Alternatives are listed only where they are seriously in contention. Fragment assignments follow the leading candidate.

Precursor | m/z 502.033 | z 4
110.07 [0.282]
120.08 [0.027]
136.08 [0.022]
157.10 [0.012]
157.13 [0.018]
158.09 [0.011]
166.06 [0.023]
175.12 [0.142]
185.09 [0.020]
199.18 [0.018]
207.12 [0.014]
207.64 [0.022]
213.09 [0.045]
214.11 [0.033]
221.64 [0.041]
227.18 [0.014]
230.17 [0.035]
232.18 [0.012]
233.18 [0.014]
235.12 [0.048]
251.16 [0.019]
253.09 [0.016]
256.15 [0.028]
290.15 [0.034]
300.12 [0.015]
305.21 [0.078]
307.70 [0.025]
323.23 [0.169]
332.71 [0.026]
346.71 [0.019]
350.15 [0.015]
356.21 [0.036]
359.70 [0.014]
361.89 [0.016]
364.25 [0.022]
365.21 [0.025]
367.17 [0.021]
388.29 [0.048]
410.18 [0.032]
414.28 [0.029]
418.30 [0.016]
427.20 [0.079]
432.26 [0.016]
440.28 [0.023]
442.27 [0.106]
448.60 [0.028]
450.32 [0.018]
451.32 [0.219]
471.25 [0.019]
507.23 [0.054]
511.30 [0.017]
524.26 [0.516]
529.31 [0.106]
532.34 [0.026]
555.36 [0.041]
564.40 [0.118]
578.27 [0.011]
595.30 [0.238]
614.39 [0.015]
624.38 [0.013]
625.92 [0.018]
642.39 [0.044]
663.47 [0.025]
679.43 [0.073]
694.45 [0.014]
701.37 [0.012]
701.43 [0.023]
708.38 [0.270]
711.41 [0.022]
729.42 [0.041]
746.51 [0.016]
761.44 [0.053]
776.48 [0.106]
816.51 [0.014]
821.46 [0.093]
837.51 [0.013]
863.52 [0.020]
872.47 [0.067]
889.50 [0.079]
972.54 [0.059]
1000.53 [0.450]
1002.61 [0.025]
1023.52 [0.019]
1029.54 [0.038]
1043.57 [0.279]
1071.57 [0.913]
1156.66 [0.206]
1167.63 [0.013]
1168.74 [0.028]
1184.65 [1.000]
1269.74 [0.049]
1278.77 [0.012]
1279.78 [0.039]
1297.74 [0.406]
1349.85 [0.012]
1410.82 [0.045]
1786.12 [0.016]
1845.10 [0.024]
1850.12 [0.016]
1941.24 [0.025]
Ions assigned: 1184.65 is b_8, 1071.57 is b_7, 524.26 is y_4, 1000.53 is b_6, 1297.74 is b_9, 110.07 is imm. H, 1043.57 is a_7, 708.38 is y_6, 595.30 is y_5, 1156.66 is a_8, 175.12 is y_1, 821.46 is y_7, 427.20 is y_3, 305.21 is intact tag, 872.47 is b_5, 972.54 is a_6, 507.23 is y_4-NH3, 1269.74 is a_9, 235.12 is int PH, 1410.82 is b_10, 290.15 is y_2, 214.11 is y_3²⁺, 410.18 is y_3-NH3, 199.18 is int LI-CO, 253.09 is int HD, 350.15 is int PHD, 359.70 is b_3²⁺, 227.18 is int LI, 207.12 is int PH-CO, 1167.63 is b_8-NH3, 701.37 is b_3-NH3, 158.09 is y_1-NH3, 578.27 is y_5-NH3
Top hit: (+304.21)-RPC(+57.02)PGQALILAPHDR
Certainty: 0.99
Modifications: a TMTpro tag on the N-terminus and carbamidomethylation on C3
Intensity explained: 70%
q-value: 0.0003
Precursor neutral mass: 2004.103 Da
Probably mixed in: (+304.21)-HSLSPDLK(+304.21), charge 3, m/z 502.30; its peaks: 451.32 is y_1, 529.31 is b_2, 564.40 is y_2, 642.39 is b_3, 679.43 is y_3, 729.42 is b_4, 776.48 is y_4, 863.52 is y_5

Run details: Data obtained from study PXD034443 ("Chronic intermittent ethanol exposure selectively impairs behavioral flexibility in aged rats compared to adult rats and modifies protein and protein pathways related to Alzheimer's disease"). Sample species: Rattus norvegicus. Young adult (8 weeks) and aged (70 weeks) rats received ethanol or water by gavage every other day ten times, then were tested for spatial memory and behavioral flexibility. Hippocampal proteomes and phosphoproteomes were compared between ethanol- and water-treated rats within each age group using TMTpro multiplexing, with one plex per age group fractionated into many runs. Sample details: material: hippocampus; time: young adult (8 weeks old at start); tmt mix: ethanol gavage and water gavage rats; fraction: 5. Protein cleavage by trypsin. The mass spectrometer used for acquisition was Q Exactive HF.